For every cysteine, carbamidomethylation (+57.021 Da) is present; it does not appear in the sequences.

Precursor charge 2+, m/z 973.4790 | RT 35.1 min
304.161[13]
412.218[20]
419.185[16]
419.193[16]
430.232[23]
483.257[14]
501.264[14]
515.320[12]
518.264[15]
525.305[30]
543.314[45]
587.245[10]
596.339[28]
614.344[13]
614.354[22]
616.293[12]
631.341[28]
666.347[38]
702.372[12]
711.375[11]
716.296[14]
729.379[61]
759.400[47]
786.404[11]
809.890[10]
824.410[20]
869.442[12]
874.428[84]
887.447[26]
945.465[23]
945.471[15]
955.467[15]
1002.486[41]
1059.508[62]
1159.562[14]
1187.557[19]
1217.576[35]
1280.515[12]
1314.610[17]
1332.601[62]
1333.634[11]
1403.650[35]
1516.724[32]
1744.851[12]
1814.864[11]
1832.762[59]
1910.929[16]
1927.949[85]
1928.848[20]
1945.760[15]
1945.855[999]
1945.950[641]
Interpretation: ISGATLADGTGGAN[Deamidated]GALVDER
Reliability: 99%
PTMs: deamidation on N14
Share of listed intensity explained: 50%
Backbone bonds with an ion: 14 of 20
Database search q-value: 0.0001
Protein's organism: Chryseobacterium nematophagum
Interpreted peaks: 304.161 = y2, 412.218 = b5-H2O, 419.185 = y3, 430.232 = b5, 515.320 = a6, 525.305 = b6-H2O, 543.314 = b6, 596.339 = b7-H2O, 614.354 = b7, 631.341 = y5, 702.372 = y6, 711.375 = b8-H2O, 729.379 = b8, 759.400 = y7, 786.404 = b9, 869.442 = b10-H2O, 874.428 = y8, 887.447 = b10, 945.465 = y9, 1002.486 = y10, 1059.508 = y11, 1159.562 = a14, 1187.557 = b14, 1217.576 = y13, 1332.601 = y14, 1403.650 = y15, 1516.724 = y16, 1814.864 = y20-H2O, 1945.950 = parent

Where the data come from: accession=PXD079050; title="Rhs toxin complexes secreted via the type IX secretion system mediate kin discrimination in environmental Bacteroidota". Species: Chryseobacterium nematophagum. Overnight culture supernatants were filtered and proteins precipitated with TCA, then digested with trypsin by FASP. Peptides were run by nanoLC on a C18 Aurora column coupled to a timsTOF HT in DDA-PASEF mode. Recorded for this sample: material: culture supernatant (secreted proteins); genotype: wild type; time: overnight culture; extract: TCA precipitation. Protease: trypsin. Data were collected on timsTOF HT.